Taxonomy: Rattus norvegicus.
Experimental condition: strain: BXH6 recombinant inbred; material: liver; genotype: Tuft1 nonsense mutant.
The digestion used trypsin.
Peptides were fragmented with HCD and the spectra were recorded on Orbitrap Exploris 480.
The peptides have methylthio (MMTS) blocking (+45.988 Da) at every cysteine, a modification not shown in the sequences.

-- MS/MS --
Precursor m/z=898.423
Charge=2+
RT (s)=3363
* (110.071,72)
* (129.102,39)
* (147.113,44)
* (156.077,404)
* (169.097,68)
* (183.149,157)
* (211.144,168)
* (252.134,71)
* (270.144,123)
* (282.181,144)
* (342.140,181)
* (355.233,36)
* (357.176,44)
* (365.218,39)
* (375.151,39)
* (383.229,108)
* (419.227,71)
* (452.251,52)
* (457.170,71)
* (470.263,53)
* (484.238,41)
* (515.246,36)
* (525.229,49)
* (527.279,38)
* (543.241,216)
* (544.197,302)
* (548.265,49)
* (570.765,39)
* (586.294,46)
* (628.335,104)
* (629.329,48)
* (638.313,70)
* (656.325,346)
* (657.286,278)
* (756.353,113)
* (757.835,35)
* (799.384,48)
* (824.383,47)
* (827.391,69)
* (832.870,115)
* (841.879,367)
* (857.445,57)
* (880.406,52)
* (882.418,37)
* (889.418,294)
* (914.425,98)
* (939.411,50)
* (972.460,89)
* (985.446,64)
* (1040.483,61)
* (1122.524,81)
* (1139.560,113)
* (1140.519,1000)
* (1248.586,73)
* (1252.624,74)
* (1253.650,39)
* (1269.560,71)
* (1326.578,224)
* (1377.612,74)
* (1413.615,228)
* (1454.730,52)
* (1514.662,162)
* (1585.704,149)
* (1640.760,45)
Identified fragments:
147.113 y1 +K
419.227 y4 +GSQ
548.265 y5 +E
824.383 y7 +FE
939.411 y8 +D
629.329 b5
857.445 b7 +LD
972.460 b8 +D
1248.586 b10 +FE
1377.612 b11 +E
129.102 y1-H2O
889.418 prec-H2O²⁺
Leading candidate: TRLEELDDFEEGSQK, probability 90%
Modified residues: none; Formula: C75H118N20O31; Calculated mass: 1794.8272 Da; Matched intensity: 12%; Precursor neutral mass: 1794.831 Da